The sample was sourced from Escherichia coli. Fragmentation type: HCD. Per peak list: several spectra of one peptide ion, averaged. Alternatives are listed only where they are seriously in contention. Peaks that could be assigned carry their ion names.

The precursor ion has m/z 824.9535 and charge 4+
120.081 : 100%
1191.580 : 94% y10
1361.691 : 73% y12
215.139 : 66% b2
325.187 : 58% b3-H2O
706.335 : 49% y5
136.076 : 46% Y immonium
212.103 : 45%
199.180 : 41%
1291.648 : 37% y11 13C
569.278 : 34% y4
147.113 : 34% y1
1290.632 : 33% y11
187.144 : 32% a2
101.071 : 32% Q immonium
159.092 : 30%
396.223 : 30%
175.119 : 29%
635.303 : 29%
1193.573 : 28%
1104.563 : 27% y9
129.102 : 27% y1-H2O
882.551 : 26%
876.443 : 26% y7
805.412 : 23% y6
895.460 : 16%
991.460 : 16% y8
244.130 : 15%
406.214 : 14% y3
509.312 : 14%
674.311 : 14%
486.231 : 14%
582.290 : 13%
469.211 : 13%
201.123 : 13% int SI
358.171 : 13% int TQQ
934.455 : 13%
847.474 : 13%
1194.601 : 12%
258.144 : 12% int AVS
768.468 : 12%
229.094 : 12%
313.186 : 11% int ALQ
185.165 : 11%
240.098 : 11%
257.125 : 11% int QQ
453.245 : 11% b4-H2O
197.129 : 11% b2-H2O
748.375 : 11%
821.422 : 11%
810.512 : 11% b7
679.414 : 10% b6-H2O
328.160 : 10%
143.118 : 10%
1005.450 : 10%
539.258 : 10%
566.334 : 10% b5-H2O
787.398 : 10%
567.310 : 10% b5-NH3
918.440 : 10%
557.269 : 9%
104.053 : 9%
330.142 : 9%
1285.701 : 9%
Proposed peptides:
  LTQQILIALQTLLGTN[+0.9840]NVAVSIDAVHYC[+57.0215]VK, probability 55%
  LTQQILIALQTLLGTNN[+0.9840]VAVSIDAVHYC[+57.0215]VK, probability 35%
Too few site-determining ions to place the modification firmly.
Organism: Escherichia coli